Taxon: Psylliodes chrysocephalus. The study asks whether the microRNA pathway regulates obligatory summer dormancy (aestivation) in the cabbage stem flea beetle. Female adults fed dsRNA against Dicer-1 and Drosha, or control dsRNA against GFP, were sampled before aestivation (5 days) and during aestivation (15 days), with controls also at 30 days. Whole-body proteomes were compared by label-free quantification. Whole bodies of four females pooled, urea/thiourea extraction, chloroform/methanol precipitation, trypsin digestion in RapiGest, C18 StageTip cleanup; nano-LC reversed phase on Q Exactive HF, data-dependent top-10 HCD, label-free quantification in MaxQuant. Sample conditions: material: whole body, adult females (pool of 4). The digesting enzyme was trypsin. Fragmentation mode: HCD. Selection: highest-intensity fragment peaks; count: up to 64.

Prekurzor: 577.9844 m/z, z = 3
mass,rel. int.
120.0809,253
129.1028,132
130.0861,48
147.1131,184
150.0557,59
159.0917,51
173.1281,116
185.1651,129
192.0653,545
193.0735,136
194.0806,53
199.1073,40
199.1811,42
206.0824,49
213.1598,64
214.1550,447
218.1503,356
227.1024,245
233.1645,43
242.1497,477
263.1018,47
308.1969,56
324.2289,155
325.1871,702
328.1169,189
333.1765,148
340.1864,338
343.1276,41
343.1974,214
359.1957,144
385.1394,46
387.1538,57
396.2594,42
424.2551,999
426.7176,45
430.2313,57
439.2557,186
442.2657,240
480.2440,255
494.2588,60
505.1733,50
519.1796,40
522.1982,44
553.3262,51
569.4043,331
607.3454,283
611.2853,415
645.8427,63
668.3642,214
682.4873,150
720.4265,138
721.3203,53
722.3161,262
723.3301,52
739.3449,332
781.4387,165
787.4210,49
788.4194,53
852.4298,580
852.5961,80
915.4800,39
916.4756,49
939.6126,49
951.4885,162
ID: [Carbamidomethyl]-ALTVPELVLQMFDAK
Posterior probability: 75%
Measured neutral mass: 1730.931 Da
Explained peaks: b4-18 = 424.2551, b3-18 = 325.1871, y7 = 852.4298, b2 = 242.1497, a2 = 214.1550, y5 = 611.2853, y2 = 218.1503, int PEL = 340.1864, y6 = 739.3449, y6-17 = 722.3161, y4 = 480.2440, imm(F) = 120.0809, int PE = 227.1024, b4 = 442.2657, b3 = 343.1974, b6 = 668.3642, int VPEL = 439.2557, y1 = 147.1131, b7 = 781.4387, y8 = 951.4885, y3 = 333.1765, y1-18 = 129.1028, int LV-28 = 185.1651, int LV = 213.1598, y11^2 = 645.8427, y1-17 = 130.0861, int FD = 263.1018, y7^2 = 426.7176, int QMFD = 522.1982, int PE-28 = 199.1073